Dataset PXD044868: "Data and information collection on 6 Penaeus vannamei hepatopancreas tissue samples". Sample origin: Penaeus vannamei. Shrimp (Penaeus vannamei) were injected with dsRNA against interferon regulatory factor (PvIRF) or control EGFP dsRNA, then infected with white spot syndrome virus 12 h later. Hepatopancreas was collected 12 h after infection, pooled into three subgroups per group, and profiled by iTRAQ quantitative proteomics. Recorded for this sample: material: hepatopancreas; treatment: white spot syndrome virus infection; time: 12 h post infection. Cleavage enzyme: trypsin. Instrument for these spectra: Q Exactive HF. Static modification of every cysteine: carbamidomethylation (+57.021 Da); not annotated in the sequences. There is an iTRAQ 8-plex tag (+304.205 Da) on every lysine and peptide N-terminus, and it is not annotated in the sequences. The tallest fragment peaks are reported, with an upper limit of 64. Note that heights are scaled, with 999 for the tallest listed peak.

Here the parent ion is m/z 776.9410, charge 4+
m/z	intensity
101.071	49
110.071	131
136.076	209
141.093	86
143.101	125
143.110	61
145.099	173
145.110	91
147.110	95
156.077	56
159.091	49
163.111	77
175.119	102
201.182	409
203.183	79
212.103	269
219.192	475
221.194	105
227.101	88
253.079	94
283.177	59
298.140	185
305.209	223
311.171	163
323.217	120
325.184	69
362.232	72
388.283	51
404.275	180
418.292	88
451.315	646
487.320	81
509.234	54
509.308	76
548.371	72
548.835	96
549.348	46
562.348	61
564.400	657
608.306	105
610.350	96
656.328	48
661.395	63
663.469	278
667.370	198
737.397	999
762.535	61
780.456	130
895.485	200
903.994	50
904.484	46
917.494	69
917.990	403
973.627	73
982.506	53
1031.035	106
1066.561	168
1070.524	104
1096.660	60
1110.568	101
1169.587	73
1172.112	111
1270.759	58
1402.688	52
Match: GFTGIDSQYEKPEAPNVVLK (confidence 99%)
Modifications: only the fixed ones | Theoretical neutral mass: 3103.7322 Da | Mass error: +0.9 ppm | Intensity explained: 53% | Protein match: Putative bifunctional 3 (C7M84_024579, A0A423U0M4) | Neutral mass: 3103.735 Da | Residues the ladder does not order: Y9-E10, P12-E13, P15-N16
Peaks accounted for: 451.32 y1, 564.40 y2, 663.47 y3, 762.54 y4, 973.63 y6, 487.32 y6++, 1270.76 y9, 362.23 b1, 509.31 b2, 610.35 b3, 667.37 b4, 780.46 b5, 895.49 b6, 982.51 b7, 1110.57 b8, 1402.69 b10, 917.99 b11++, 1031.04 b13++, 1066.56 b14++, 1172.11 b16++, 212.10 internal PN, 227.10 internal PE, 298.14 internal PEA, 311.17 internal PNV, 509.23 internal PEAPN, 562.35 internal EK, 608.31 internal PEAPNV, 101.07 Q immonium, 136.08 Y immonium, 305.21 tag ion